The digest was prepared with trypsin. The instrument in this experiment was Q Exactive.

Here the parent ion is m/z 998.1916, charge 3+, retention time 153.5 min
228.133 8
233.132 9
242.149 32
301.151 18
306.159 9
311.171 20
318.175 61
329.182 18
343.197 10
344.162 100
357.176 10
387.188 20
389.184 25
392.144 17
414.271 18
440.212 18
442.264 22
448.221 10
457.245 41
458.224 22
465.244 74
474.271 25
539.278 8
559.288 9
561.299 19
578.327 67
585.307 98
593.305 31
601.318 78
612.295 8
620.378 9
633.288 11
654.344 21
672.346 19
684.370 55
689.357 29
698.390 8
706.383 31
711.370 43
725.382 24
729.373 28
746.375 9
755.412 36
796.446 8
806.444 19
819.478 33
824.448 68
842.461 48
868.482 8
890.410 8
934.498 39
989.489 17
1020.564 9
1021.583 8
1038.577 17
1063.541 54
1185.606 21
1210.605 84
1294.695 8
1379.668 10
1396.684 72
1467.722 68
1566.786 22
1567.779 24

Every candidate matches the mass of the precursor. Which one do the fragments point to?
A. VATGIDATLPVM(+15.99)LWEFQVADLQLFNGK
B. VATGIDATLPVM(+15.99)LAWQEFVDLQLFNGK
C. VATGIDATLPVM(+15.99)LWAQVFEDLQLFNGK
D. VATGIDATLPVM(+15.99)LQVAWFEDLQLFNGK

Selected: D, VATGIDATLPVM(+15.99)LQVAWFEDLQLFNGK.

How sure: 0.99
Ion assignments: {"internal QV": 228.133, "internal LQ": 242.149, "y3-NH3": 301.151, "b4-H2O": 311.171, "y3": 318.175, "b4": 329.182, "internal ATGI": 343.197, "internal PVM(+15.99)": 344.162, "internal DLQ": 357.176, "internal TGID": 387.188, "internal M(+15.99)LQ": 389.184, "internal FED": 392.144, "a5": 414.271, "b5": 442.264, "y4-NH3": 448.221, "internal LPVM(+15.99)": 457.245, "y4": 465.244, "b6-H2O": 539.278, "y5-NH3": 561.299, "y5": 578.327, "internal PVM(+15.99)LQ": 585.307, "internal PVM(+15.99)LQV": 684.370, "y6-NH3": 689.357, "y6": 706.383, "b8-H2O": 711.370, "b8": 729.373, "y7": 819.478, "b9-H2O": 824.448, "b9": 842.461, "y8": 934.498, "b11-H2O": 1020.564, "b11": 1038.577, "y9": 1063.541, "b12": 1185.606, "y10": 1210.605, "y11-NH3": 1379.668, "y11": 1396.684, "y12": 1467.722, "y13": 1566.786, "y13+i": 1567.779}